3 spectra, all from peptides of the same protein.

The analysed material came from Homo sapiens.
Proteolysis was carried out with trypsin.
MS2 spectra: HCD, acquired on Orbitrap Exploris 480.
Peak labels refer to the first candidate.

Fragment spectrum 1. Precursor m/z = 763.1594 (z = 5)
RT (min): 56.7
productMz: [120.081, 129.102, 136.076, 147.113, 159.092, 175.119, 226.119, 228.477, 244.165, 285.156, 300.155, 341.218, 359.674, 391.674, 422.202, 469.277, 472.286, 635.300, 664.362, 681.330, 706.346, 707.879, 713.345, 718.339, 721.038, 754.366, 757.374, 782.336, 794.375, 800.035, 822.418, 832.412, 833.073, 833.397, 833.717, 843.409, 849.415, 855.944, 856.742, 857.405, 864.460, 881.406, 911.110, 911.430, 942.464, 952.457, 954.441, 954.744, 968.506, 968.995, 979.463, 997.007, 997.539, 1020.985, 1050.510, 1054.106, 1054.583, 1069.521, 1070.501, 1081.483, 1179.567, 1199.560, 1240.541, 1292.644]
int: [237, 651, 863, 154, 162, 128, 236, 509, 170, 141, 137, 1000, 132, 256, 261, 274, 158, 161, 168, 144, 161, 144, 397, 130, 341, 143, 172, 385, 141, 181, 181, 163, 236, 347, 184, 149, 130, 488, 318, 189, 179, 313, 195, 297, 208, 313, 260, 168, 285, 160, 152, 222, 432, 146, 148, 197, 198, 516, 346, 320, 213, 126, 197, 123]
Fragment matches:
  129.102 y1-H2O
  136.076 Imm-Y
  147.113 y1
  244.165 y2
  300.155 int. VAE
  341.218 y3
  391.674 b6++
  635.300 b5
  706.346 y13-H2O++
  713.345 y21+++
  718.339 b6-CH4SO
  782.336 b6
  800.035 y23+++
  833.073 y24+++
  856.742 y25+++
  864.460 y8
  881.406 b7
  911.110 y26+++
  952.457 b8
  1020.985 y20++
  1050.510 y10
  1069.521 y21++
  1081.483 b9
  1179.567 y11
  1199.560 y23++
  1292.644 y12
Interpretation: VKDEYM(ox)VAEYAVEMPHSSVGGSHLEDASGEIHPPK
Assignment confidence: 0.99

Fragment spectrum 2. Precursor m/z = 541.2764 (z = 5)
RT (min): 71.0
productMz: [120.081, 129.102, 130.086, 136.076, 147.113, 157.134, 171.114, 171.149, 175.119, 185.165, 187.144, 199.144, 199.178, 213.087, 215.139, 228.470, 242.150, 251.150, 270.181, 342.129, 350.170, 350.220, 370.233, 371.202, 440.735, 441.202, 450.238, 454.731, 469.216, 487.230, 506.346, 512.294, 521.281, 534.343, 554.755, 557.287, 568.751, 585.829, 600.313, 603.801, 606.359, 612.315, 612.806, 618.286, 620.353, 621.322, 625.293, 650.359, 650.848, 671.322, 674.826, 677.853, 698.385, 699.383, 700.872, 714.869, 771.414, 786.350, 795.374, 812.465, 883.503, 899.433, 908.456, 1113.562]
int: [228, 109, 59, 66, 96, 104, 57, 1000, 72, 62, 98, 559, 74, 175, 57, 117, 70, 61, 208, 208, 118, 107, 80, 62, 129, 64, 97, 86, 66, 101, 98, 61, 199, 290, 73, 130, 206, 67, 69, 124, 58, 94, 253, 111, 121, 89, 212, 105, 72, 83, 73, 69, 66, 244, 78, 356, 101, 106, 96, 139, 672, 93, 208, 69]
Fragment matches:
  129.102 y1-H2O
  130.086 y1-NH3
  136.076 Imm-Y
  147.113 y1
  342.129 int. PDE
  371.202 y3
  454.731 b8++
  557.287 y9++
  612.315 y10-H2O++
  612.806 y10-NH3++
  621.322 y10++
  625.293 b11++
  671.322 y5
  674.826 b12++
  677.853 y11++
  786.350 y6
  795.374 b7
  899.433 y7
  908.456 b8
  1113.562 y9
Interpretation: SNHDKNVIPDEVLQTLLDHYSHK
Assignment confidence: 0.99
Probable co-eluting peptide: VVAIVLHPFS/2 at m/z 541.32, with b2 199.144, b3 270.181, y3 350.170, y4 487.230, y5 600.313, y6 699.383, y7 812.465, y8 883.503

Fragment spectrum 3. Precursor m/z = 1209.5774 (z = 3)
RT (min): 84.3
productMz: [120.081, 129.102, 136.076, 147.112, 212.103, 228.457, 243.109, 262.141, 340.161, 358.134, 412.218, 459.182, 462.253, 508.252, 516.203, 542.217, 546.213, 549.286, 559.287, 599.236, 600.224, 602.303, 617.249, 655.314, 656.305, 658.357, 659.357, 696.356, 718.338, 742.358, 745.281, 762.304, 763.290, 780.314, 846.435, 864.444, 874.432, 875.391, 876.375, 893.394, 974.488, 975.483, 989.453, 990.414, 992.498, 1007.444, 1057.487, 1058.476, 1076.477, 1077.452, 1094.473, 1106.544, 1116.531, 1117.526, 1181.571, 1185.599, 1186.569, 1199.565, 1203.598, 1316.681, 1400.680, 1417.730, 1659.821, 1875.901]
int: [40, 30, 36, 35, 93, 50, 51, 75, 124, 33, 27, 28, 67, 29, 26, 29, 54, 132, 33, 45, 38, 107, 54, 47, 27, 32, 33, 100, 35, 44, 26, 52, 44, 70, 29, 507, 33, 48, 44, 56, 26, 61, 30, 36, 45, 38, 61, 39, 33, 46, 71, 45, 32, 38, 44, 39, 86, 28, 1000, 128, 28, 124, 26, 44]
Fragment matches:
  120.081 Imm-F
  129.102 y1-H2O
  136.076 Imm-Y
  147.112 y1
  212.103 int. PN
  243.109 int. QN
  262.141 y2
  340.161 int. PNQ
  358.134 int. QND
  412.218 int. LNSP
  459.182 int. TDNQ
  462.253 y4
  508.252 int. PNQPA
  546.213 b5
  549.286 y5
  559.287 int. PSLNF
  599.236 b6-H2O
  600.224 b6-NH3
  602.303 y11++
  617.249 b6
  655.314 int. PNQPAF
  658.357 int. PSLNFV
  696.356 y6
  762.304 b7-H2O
  763.290 b7-NH3
  780.314 b7
  846.435 y8-H2O
  864.444 y8
  875.391 b8-H2O
  876.375 b8-NH3
  893.394 b8
  974.488 y9-H2O
  975.483 y9-NH3
  990.414 b9-NH3
  992.498 y9
  1007.444 b9
  1077.452 b10-NH3
  1094.473 b10
  1106.544 y10
  1186.569 y11-NH3
  1203.598 y11
  1316.681 y12
  1417.730 y13
  1659.821 y15
  1875.901 y17
Interpretation: TSQNDAYLNSPSLNFVTDNQTLPNQPAFSSIDK
Assignment confidence: 0.99

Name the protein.
Zinc finger protein 148 (ZNF148, Q9UQR1).

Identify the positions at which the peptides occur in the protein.
VKDEYMVAEYAVEMPHSSVGGSHLEDASGEIHPPK (355-389), SNHDKNVIPDEVLQTLLDHYSHK (529-551), TSQNDAYLNSPSLNFVTDNQTLPNQPAFSSIDK (616-648).

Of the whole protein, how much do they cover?
In residues: 91 of 794, or 11%.